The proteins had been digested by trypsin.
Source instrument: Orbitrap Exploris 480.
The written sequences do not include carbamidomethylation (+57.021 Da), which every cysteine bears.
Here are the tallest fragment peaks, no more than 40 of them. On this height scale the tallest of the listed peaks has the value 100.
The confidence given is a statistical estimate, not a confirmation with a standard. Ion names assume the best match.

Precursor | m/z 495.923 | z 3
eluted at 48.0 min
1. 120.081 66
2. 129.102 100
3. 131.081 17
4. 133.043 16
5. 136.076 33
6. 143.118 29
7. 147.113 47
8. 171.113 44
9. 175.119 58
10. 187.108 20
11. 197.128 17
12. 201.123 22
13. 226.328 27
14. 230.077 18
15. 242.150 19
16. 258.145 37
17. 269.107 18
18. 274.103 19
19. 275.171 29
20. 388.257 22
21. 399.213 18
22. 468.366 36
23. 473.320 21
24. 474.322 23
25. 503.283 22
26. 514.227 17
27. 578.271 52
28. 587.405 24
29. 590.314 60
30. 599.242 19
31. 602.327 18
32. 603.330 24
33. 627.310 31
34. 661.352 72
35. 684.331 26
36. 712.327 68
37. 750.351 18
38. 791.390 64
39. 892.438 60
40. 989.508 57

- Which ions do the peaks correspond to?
  147.113  y1
275.171  y2
388.257  y3
503.283  y4
590.314  y5
661.352  y6
712.327  b6
129.102  y1-H2O
258.145  y2-NH3
684.331  a6
242.150  internal GLA
274.103  internal ASD
133.043  imm. C(cam)

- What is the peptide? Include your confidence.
  1. IMHCLGLASDIQK (confident)

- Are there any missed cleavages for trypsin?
  Missed sites: 0.